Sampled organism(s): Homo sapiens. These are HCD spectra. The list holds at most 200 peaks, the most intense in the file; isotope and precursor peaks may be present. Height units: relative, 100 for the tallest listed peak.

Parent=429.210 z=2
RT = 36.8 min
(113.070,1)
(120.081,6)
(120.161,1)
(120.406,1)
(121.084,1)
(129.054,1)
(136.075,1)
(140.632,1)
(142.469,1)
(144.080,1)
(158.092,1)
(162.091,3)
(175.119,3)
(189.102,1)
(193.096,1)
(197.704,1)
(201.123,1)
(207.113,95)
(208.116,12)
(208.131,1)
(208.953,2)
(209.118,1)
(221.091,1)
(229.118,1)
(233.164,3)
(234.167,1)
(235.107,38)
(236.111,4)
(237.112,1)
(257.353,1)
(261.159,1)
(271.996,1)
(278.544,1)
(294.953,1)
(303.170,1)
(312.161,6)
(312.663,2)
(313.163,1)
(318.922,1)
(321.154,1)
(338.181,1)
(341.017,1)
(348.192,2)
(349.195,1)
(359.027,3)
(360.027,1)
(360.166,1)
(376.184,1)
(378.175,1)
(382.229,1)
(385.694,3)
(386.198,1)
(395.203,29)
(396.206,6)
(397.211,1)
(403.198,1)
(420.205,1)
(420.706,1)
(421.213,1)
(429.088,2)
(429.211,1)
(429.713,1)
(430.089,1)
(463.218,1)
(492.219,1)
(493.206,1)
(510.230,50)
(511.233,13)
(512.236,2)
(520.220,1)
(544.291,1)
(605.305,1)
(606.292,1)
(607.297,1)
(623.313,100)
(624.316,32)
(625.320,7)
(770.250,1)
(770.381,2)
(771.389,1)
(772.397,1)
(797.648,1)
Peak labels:
120.081: immonium F
121.084: immonium F isotope
136.075: immonium Y
158.092: y1-NH3
175.119: y1
193.096: int GY-CO
201.123: int ID-CO
207.113: a2
208.116: a2 isotope
209.118: a2 2nd isotope
221.091: int GY
229.118: int ID
233.164: int FI-CO
234.167: int FI-CO isotope
235.107: b2
236.111: b2 isotope
237.112: b2 2nd isotope
261.159: int FI
312.161: y5++
312.663: y5++ isotope
313.163: y5++ 2nd isotope
321.154: y2-NH3
338.181: y2
348.192: b3
349.195: b3 isotope
376.184: int FID
378.175: y3-NH3
385.694: y6++
386.198: y6++ isotope
395.203: y3
396.206: y3 isotope
397.211: y3 2nd isotope
420.205: precursor-H2O++
420.706: precursor-H2O++ isotope
429.211: precursor++
429.713: precursor++ isotope
463.218: b4
492.219: y4-H2O
493.206: y4-NH3
510.230: y4
511.233: y4 isotope
512.236: y4 2nd isotope
605.305: y5-H2O
606.292: y5-NH3
607.297: y5-NH3 isotope
623.313: y5
624.316: y5 isotope
625.320: y5 2nd isotope
770.381: y6
771.389: y6 isotope
772.397: y6 2nd isotope
Proposed sequence: SFIDGYR (0.75); or SFLDGYR (0.25)
The sequence fits with Ile and with Leu.